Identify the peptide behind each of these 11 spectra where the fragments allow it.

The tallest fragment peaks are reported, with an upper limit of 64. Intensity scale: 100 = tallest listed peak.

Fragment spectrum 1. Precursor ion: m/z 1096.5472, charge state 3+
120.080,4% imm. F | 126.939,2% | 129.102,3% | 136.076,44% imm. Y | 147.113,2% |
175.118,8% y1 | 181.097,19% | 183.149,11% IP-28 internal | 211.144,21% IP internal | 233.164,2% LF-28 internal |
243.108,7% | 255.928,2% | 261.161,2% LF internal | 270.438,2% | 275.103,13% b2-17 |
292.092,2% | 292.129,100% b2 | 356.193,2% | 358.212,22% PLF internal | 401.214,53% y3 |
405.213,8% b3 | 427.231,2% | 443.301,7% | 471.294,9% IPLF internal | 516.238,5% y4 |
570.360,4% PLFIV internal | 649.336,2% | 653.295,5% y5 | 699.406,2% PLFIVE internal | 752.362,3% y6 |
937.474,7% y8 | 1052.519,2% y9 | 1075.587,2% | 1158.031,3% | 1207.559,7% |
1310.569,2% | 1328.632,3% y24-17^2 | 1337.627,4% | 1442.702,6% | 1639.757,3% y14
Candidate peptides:
1) YQIPLFIVENGFGAVDTLEEDGKVHDPER	highly likely, 90%

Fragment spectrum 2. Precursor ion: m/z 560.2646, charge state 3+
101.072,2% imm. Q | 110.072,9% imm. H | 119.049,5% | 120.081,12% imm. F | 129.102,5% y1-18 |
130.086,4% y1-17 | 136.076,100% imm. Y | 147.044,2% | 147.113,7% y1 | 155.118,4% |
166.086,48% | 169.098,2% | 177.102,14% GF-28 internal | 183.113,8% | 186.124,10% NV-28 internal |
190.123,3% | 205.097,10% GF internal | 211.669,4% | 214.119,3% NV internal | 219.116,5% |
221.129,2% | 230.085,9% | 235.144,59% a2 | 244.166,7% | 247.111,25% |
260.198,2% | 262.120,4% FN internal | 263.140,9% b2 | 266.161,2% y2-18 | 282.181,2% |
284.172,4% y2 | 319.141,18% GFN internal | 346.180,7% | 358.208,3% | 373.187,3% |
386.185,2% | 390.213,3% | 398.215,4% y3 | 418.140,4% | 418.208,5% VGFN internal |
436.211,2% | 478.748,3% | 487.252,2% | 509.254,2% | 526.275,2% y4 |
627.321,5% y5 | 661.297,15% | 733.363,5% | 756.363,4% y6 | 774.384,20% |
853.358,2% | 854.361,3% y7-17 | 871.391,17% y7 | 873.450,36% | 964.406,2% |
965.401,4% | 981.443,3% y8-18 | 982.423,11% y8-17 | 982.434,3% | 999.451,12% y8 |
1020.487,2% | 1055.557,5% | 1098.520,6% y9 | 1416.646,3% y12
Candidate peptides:
1) YVGFNVQDETQNHK	almost certain, 99%

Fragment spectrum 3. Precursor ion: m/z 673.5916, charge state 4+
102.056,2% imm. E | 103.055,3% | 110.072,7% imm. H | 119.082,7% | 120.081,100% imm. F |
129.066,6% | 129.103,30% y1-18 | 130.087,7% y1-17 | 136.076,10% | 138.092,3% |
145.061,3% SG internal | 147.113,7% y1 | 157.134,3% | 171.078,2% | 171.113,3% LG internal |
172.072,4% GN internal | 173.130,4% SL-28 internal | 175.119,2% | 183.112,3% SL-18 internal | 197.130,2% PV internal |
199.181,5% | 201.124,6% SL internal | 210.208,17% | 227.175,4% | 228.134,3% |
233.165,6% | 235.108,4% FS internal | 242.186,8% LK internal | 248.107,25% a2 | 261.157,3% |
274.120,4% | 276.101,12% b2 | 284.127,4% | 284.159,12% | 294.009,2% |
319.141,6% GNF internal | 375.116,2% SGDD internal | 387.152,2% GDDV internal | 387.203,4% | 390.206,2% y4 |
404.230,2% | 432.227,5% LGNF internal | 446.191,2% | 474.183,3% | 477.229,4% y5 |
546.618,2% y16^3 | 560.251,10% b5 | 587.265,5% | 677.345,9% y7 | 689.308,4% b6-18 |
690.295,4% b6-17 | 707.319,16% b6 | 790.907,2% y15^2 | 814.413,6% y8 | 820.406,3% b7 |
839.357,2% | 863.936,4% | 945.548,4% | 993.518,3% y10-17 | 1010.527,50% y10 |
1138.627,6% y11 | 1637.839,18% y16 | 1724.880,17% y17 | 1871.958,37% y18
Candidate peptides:
1) TC[+71.0371]LGNFLFSGDDVLKPVHSLSGGEK	highly likely, 90%

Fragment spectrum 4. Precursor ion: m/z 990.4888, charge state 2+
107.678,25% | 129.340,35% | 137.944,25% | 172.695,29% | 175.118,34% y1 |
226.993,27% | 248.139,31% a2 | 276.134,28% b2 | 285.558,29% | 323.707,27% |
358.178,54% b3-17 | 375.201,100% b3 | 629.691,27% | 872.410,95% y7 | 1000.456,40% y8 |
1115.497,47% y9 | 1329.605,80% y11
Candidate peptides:
1) QFVLYTLDQPENDELR	highly likely, 90%

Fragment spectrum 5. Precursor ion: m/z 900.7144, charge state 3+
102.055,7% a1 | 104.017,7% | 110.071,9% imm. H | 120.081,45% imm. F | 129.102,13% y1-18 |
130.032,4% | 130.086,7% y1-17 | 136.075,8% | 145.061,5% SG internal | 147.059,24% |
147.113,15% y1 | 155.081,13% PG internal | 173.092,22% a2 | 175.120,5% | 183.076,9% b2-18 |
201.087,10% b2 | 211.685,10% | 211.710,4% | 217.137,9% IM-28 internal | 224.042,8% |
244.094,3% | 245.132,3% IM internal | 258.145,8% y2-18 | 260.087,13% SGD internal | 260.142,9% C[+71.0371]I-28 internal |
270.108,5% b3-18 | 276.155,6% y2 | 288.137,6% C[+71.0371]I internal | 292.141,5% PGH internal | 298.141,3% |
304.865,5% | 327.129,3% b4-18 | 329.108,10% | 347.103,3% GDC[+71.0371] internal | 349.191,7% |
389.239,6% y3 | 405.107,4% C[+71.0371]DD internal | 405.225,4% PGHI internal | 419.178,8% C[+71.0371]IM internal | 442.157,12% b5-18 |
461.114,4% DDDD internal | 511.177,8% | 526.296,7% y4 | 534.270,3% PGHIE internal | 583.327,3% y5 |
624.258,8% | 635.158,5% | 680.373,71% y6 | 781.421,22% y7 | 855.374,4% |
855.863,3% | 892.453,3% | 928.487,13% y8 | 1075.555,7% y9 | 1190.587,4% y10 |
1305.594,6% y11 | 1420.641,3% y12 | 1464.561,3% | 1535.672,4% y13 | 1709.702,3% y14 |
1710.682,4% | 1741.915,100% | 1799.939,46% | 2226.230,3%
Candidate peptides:
1) EASGDC[+71.0371]IMLC[+71.0371]DDDDFFTPGHIEK	highly likely, 90%

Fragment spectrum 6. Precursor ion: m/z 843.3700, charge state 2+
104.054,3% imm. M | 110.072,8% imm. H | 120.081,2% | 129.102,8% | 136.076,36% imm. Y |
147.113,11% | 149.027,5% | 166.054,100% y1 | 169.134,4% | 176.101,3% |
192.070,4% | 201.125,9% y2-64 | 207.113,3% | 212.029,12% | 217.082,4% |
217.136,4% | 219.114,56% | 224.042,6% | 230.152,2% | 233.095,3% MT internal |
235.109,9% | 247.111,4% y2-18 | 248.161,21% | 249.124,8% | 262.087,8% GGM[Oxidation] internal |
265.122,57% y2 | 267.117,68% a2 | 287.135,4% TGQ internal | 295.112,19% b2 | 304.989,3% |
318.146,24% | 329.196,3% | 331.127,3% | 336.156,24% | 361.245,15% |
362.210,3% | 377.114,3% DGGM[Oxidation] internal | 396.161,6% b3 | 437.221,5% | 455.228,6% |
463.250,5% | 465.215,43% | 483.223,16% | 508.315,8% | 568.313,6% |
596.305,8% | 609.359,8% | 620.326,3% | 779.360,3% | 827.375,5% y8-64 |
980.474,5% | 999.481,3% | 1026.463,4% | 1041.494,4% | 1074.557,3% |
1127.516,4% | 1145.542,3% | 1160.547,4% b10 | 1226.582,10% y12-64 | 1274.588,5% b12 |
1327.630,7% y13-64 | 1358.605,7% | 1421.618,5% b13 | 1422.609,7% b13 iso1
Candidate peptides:
1) YMTGQTLHIDGGM[Oxidation]VM[Oxidation]	highly likely, 90%

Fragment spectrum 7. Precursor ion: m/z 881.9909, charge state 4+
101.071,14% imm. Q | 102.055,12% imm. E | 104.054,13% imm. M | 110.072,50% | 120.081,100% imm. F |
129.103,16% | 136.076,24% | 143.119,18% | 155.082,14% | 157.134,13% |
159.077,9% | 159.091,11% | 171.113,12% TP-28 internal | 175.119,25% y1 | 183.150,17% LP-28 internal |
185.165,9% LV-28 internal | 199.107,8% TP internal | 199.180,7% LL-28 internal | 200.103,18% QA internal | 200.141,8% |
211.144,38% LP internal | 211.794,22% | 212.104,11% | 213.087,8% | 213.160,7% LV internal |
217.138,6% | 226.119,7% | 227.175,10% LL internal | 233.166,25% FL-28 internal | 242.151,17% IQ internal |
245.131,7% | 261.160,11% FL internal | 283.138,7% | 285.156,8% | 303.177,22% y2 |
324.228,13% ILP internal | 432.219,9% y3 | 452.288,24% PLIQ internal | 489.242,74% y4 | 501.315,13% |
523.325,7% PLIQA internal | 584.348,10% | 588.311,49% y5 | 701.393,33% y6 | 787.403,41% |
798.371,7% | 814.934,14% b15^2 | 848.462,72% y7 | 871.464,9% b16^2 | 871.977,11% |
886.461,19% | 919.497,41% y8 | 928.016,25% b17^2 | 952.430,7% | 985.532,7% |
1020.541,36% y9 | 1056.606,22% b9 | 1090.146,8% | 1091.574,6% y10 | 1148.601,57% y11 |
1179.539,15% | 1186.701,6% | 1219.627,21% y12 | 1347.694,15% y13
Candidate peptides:
1) M[Oxidation]KKPELLVTPTSTADILPLIQAGATAFLVGEQR	almost certain, 99%

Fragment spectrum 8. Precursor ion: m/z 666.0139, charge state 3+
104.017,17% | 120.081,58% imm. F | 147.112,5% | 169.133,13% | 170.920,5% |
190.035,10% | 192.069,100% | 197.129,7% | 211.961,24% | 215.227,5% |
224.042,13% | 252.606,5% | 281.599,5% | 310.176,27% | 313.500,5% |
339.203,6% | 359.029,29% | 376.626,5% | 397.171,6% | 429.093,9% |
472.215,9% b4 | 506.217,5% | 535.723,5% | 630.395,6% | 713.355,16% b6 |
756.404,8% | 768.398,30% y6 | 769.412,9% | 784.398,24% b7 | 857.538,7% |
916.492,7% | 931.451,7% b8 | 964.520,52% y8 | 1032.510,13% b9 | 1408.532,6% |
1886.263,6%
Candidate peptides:
1) READIQAFTPVPYYGIR	highly likely, 90%

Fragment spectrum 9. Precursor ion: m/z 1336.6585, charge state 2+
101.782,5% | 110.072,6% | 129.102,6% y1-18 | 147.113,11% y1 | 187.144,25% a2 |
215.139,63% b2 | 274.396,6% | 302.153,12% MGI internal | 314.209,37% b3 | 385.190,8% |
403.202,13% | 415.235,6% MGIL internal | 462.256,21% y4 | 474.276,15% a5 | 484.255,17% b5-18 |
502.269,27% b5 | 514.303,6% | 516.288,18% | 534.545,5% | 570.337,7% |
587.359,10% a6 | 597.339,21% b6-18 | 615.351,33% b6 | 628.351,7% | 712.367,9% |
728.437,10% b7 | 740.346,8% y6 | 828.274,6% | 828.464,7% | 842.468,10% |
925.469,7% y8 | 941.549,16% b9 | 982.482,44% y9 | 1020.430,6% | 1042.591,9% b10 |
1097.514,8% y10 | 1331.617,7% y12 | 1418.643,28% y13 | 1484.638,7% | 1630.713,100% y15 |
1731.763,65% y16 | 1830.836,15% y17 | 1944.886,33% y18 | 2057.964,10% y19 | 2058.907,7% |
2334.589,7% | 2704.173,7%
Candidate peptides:
1) TLVMGILNVTPDSFSDGGKYDSLDK	almost certain, 99%

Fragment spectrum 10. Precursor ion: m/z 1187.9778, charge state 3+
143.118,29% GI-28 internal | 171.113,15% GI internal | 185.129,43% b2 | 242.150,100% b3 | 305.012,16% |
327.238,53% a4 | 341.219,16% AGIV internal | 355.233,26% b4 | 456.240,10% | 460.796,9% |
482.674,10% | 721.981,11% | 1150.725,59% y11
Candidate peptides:
1) IAGIVDGGPTGIGVESTVLSC[+71.0371]ADDIPVLLRPGGITK	about even, 60%
2) anything else	about even, 40%

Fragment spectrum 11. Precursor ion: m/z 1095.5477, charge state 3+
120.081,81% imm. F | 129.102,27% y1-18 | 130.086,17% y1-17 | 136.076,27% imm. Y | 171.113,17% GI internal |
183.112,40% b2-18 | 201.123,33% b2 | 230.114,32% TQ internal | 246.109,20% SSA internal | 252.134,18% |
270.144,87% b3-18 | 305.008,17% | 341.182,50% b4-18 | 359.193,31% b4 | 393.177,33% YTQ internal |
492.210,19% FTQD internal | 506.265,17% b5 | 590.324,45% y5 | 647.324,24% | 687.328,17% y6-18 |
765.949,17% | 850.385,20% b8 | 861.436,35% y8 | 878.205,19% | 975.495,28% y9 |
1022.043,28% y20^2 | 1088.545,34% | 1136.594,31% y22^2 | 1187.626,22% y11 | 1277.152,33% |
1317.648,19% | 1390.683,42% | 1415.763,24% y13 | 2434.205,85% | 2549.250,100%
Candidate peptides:
1) LSSAFTQDYTQTGGIEAVVEVLNGVDRGTEK	highly likely, 90%

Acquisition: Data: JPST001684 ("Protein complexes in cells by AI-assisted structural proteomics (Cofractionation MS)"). Sample: Bacillus subtilis subsp. subtilis str. 168. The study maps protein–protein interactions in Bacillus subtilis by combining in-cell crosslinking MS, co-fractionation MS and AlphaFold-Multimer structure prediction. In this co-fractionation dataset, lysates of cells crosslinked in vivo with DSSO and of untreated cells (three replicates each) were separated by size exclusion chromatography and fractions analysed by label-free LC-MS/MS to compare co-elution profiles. Digestion enzyme: trypsin. Data were collected on Q Exactive.